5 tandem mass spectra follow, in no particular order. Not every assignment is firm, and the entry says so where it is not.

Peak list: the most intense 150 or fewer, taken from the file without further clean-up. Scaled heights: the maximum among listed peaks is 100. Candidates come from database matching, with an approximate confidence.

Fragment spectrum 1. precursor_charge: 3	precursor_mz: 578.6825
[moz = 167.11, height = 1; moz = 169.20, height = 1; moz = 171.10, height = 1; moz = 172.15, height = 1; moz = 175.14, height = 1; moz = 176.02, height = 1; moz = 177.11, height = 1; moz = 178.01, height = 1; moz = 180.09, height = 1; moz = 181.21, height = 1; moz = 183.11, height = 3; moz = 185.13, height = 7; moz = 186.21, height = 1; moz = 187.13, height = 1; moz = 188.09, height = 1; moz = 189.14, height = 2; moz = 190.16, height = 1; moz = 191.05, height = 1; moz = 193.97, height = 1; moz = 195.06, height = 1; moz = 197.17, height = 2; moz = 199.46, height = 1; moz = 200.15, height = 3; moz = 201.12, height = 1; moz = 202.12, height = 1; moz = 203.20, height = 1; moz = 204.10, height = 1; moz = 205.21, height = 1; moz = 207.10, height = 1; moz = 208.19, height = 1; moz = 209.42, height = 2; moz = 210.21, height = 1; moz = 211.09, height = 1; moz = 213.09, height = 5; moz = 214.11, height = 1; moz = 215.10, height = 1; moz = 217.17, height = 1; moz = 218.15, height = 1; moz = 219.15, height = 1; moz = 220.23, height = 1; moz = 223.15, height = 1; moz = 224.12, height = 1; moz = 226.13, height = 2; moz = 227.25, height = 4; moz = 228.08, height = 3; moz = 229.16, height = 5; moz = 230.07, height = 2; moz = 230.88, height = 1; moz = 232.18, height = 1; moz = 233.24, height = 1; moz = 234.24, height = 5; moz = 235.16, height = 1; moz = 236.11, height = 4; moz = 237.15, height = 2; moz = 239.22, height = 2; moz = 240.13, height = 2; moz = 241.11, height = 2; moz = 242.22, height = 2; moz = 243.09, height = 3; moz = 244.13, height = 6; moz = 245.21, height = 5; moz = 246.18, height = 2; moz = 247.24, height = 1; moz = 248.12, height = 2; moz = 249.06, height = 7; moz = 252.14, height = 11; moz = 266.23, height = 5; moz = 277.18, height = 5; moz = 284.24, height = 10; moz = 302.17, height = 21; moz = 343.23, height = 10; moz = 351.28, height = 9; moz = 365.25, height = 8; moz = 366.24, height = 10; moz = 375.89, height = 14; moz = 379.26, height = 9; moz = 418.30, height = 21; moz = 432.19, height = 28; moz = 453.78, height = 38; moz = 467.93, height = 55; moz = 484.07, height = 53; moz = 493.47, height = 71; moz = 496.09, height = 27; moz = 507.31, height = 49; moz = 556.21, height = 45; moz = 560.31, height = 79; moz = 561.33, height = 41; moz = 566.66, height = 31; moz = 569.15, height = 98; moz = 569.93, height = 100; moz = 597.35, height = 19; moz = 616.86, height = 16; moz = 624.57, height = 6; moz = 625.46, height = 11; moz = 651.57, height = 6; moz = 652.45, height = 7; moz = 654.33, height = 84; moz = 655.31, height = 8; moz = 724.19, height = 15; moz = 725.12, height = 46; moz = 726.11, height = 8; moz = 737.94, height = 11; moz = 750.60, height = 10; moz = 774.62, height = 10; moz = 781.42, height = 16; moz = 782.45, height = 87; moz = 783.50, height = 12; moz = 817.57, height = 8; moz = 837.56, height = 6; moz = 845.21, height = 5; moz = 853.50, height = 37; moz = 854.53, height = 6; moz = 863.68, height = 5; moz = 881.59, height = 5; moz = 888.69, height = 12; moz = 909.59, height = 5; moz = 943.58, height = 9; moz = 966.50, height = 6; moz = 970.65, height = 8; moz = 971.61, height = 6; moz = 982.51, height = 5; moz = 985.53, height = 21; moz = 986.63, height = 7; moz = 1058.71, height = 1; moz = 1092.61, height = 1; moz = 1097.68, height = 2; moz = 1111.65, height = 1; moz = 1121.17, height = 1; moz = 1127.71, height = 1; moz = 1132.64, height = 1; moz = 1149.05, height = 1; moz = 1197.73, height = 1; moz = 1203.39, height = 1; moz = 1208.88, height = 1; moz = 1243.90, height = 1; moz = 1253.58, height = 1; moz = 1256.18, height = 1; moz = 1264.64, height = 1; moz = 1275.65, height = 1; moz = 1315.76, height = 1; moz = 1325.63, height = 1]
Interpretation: EAK(+8.01)K(+8.01)PVVLAGAGINQSK(+8.01)
Assignment confidence: 0.99
Mods: a heavy SILAC label on K3, a heavy SILAC label on K4 and a heavy SILAC label on K17; Intensity explained: 48%
Fragment annotation:
183.11 b2-H2O+
242.22 y2+
418.30 y9-H2O++
432.19 b8-H2O++
467.93 b9-H2O++
484.07 y4+ or y10++
560.31 b12-H2O++
569.15 b12++
597.35 y5+
616.86 b13-H2O++
652.45 b6-NH3+
654.33 y6+
655.31 y6+ iso1
725.12 y7+
726.11 y7+ iso1
737.94 b15-H2O++
750.60 b7-H2O+
781.42 b16-H2O++
782.45 y8+
783.50 y8+ iso1
853.50 y9+
854.53 y9+ iso1
881.59 b8+
966.50 y10+

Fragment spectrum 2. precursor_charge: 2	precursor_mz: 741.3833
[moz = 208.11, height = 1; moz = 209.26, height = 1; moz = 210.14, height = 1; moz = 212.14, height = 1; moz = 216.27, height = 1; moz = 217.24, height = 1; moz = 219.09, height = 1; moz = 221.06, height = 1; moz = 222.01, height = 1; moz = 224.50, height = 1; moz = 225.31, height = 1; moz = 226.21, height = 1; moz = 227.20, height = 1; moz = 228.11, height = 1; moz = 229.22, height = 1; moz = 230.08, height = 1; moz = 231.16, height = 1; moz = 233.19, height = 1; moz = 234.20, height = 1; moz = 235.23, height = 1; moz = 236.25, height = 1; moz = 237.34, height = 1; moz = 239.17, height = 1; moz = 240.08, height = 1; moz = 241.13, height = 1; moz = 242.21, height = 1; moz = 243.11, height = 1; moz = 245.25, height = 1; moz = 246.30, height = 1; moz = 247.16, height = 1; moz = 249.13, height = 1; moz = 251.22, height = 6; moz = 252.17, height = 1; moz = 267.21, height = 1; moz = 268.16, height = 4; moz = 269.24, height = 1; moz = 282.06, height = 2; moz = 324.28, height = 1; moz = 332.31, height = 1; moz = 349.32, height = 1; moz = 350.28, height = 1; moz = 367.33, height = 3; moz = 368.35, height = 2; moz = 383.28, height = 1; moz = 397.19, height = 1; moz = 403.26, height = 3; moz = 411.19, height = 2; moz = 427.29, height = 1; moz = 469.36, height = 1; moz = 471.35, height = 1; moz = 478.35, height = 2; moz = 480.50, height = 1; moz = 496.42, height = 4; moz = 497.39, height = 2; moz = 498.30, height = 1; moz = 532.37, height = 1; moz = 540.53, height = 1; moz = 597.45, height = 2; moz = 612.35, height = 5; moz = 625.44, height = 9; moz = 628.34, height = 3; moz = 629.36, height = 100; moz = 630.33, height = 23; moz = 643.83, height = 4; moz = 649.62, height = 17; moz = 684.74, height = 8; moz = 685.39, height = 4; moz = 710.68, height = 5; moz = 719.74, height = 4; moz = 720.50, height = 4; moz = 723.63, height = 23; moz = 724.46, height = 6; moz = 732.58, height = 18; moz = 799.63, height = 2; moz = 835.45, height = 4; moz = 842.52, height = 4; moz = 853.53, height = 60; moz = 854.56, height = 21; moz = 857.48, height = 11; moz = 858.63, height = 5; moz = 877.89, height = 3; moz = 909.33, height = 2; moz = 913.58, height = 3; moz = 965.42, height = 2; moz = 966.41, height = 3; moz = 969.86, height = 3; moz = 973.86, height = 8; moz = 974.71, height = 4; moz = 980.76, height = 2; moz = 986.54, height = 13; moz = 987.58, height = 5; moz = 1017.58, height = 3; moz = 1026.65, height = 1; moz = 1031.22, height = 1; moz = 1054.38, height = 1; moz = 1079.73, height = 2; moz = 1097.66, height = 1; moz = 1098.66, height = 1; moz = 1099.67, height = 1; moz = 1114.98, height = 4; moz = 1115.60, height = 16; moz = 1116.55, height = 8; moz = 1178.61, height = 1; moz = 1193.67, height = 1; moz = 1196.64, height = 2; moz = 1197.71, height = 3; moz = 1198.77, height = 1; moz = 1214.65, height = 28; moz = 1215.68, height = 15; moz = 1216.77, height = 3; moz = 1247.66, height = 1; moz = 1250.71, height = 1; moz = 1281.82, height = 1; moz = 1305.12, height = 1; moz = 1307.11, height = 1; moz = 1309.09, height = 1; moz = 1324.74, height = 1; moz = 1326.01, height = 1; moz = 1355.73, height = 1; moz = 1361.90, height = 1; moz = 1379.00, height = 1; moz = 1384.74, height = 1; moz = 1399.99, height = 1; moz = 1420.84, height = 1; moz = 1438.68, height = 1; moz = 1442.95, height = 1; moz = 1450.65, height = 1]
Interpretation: (+26.02)-IKVEELDPENNR
Assignment confidence: 0.80
Fragment annotation:
251.22 b2-NH3+
268.16 b2+
367.33 b3+
403.26 y3+
496.42 b4+
497.39 b4+ iso1
597.45 a5+
612.35 y5-NH3+
625.44 b5+
629.36 y5+
630.33 y5+ iso1
732.58 precursor-H2O++
835.45 b7-H2O+
853.53 b7+
854.56 b7+ iso1
857.48 y7+
858.63 y7+ iso1
986.54 y8+
987.58 y8+ iso1
1115.60 y9+
1116.55 y9+ iso1
1197.71 y10-NH3+
1198.77 y10-NH3+ iso1
1214.65 y10+
1215.68 y10+ iso1

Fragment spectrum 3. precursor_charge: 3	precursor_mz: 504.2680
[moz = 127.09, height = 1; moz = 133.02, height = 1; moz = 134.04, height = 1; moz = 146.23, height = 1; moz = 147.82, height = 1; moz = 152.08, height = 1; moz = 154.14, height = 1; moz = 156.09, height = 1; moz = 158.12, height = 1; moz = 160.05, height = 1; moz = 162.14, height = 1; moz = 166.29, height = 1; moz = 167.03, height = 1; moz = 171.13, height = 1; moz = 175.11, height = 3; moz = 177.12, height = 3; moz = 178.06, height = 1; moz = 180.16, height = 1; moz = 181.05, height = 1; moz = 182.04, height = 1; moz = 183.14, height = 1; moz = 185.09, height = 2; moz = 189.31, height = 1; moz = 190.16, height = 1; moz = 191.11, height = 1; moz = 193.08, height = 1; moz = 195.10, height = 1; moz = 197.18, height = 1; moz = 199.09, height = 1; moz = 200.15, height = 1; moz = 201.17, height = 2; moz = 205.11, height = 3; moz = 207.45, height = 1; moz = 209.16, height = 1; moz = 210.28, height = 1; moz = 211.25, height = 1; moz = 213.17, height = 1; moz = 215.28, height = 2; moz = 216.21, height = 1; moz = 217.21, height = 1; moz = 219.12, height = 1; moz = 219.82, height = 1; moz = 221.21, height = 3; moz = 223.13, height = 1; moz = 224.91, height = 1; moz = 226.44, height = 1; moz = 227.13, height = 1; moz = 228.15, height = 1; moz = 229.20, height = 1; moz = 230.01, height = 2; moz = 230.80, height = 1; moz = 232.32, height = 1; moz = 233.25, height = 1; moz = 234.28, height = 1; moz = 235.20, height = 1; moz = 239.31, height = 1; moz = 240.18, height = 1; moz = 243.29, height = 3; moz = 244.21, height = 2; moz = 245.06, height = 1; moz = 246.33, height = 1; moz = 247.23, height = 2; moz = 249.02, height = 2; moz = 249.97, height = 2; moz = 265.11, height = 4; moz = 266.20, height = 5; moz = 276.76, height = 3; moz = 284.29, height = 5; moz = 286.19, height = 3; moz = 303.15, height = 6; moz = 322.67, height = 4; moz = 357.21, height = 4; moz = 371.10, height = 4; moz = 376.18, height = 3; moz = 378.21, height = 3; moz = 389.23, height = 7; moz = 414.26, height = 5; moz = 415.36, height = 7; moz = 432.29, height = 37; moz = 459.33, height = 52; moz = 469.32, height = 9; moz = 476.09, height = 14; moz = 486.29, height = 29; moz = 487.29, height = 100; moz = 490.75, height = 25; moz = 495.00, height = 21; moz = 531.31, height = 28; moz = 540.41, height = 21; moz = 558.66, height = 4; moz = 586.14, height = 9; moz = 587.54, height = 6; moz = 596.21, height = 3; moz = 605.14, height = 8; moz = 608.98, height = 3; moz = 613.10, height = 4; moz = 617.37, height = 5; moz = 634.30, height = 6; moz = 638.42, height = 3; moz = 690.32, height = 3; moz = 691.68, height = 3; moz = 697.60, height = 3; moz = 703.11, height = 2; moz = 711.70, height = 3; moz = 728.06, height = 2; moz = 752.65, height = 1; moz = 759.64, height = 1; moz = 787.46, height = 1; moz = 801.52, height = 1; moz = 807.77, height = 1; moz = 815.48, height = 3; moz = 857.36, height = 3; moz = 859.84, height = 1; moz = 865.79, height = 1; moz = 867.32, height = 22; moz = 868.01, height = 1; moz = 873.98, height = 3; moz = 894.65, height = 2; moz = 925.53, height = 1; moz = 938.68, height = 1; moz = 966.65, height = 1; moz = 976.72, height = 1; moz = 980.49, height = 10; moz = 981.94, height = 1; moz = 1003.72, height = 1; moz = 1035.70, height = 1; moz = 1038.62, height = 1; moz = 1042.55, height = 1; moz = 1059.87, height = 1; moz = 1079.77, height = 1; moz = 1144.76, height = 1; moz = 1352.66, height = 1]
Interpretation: (+57.02)-ILYSAFDLVEQR
Assignment confidence: 0.70
Fragment annotation:
175.11 y1+
284.29 b2+
286.19 y2-NH3+
303.15 y2+
322.67 y5++
414.26 y3-H2O+
432.29 y3+
490.75 b8++
531.31 y4+
540.41 b9++
867.32 b7+
980.49 b8+

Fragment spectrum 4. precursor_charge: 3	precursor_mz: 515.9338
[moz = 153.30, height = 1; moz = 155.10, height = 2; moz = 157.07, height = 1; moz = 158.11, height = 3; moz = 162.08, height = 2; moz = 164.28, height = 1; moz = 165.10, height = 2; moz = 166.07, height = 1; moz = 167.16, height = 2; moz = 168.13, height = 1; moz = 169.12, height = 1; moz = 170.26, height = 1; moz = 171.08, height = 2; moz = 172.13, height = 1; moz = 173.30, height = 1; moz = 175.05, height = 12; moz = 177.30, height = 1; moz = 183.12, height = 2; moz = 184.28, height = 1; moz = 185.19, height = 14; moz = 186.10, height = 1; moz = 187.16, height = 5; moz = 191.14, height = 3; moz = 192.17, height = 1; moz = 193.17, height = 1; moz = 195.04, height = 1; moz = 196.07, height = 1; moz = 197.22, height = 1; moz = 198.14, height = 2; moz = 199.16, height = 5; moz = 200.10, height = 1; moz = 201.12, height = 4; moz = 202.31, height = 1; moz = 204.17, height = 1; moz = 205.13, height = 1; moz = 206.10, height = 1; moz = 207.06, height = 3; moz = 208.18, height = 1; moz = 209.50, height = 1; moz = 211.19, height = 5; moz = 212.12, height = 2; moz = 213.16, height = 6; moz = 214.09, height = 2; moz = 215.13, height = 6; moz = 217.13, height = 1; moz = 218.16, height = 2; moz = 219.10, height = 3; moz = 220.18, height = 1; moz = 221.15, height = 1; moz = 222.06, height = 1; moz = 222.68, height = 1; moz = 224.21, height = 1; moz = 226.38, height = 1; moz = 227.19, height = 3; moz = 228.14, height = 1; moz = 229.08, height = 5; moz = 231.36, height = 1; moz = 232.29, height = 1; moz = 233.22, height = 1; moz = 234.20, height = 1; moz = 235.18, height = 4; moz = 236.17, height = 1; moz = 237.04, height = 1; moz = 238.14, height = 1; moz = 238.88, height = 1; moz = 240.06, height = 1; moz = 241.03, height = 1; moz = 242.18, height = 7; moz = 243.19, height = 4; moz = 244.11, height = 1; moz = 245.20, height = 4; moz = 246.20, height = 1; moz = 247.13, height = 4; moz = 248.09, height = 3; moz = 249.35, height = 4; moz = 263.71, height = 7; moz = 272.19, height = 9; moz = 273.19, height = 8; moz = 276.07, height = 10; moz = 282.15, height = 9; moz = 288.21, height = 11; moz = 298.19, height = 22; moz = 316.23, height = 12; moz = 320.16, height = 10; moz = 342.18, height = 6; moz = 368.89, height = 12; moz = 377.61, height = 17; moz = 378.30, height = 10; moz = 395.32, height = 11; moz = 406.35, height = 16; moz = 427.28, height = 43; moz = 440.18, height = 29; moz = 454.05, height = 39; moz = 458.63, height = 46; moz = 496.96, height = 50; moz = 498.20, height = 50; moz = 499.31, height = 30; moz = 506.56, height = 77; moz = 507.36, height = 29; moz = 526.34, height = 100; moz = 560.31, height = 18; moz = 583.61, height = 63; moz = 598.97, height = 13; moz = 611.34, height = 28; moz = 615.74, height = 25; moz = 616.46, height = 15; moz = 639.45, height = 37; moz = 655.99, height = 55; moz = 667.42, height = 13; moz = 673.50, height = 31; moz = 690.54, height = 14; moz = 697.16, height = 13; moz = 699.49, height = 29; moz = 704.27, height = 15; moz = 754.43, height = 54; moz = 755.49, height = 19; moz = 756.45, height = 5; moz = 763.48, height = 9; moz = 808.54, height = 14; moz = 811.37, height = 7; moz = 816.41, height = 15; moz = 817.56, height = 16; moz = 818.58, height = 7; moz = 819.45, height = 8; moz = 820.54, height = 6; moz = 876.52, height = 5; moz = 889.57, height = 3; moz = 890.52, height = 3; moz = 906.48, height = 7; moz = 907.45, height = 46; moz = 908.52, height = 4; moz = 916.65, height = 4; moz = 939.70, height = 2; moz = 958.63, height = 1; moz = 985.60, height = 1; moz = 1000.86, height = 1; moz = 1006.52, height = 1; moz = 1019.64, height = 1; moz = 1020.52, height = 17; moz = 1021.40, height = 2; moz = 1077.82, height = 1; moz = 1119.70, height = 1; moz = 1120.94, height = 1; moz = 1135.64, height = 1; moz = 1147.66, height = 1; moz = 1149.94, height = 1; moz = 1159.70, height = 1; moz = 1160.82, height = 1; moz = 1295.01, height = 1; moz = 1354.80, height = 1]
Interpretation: DPNDDK(+8.01)DVIVEIR(+10.01)
Assignment confidence: 0.99
Mods: a heavy SILAC label on K6 and a heavy SILAC label on R13; Intensity explained: 29%
Fragment annotation:
167.16 y1-H2O+
185.19 y1+
213.16 b2+
263.71 y4++
298.19 y2+
320.16 y5++
368.89 y9+++
427.28 y3+
454.05 b8++
526.34 y4+
560.31 b10++
615.74 b11-H2O++
639.45 y5+
667.42 y11++
907.45 b8+
908.52 b8+ iso1
1020.52 b9+
1021.40 b9+ iso1

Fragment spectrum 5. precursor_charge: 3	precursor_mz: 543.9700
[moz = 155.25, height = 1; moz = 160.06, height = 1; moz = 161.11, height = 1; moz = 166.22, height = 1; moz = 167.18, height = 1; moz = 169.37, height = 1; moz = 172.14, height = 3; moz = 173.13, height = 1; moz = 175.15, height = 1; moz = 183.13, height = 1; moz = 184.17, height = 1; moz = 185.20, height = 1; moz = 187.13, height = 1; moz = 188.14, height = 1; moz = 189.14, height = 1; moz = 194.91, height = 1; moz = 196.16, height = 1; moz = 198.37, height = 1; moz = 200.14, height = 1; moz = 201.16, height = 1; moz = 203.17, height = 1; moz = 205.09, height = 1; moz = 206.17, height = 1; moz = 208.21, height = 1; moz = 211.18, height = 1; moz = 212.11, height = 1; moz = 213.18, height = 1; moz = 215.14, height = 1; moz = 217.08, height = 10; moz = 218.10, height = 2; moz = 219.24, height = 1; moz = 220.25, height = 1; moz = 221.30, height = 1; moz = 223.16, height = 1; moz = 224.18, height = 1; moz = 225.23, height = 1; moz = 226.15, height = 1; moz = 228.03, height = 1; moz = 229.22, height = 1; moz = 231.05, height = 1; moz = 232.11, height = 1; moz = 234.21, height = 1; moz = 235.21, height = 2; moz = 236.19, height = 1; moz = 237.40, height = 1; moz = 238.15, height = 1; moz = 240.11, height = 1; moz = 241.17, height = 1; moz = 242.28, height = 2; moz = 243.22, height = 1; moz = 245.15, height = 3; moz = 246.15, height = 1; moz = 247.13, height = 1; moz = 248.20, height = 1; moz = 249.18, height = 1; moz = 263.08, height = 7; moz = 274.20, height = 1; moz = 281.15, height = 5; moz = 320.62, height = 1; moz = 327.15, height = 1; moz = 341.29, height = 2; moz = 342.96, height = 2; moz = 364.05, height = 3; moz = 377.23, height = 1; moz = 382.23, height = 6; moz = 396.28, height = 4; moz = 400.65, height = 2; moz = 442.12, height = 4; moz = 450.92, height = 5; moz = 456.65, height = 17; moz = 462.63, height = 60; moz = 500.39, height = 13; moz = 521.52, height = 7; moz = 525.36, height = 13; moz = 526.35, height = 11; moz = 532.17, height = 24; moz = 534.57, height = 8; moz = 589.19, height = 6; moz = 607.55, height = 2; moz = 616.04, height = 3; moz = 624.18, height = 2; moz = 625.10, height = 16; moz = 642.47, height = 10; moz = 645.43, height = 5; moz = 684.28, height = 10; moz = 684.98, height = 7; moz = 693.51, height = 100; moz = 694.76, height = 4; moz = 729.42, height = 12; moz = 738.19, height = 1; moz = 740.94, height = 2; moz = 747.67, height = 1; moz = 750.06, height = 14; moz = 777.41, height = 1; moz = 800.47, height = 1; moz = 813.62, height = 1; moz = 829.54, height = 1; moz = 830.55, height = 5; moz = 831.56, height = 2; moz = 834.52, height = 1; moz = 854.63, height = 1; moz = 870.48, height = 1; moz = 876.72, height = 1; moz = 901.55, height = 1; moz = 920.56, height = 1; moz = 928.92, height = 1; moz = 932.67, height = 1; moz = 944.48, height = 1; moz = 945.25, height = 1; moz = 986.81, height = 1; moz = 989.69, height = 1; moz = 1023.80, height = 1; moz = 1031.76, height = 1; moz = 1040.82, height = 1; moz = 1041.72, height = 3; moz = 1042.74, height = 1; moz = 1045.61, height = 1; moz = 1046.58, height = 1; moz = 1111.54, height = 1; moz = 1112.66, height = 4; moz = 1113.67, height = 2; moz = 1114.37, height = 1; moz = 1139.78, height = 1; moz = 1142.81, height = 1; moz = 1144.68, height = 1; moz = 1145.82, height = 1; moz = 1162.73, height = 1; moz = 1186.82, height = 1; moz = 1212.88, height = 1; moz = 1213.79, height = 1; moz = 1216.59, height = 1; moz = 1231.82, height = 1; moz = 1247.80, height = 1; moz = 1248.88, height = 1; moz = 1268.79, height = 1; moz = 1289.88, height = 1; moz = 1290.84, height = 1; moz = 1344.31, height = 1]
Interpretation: MIHK(+8.01)APNTSSTIVSK(+8.01)
Assignment confidence: 0.99
Mods: a heavy SILAC label on K4 and a heavy SILAC label on K15; Intensity explained: 67%
Fragment annotation:
217.08 a2+
245.15 b2+
341.29 y3+
382.23 b3+
456.65 y13-H2O+++
462.63 y13+++
500.39 b4-H2O+ or y14+++
521.52 y10++
616.04 y12-H2O++
625.10 y12++
642.47 y6+
645.43 b12++
684.28 y13-H2O++
693.51 y13++
729.42 y7+
740.94 y14-H2O++
750.06 y14++
830.55 y8+
831.56 y8+ iso1
1041.72 y10+
1042.74 y10+ iso1
1112.66 y11+
1113.67 y11+ iso1

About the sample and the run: Derived from Staphylococcus aureus subsp. aureus str. Newman. Proteins were subjected to digestion with trypsin. Fragment masses are of low resolution, good to about 0.5 m/z.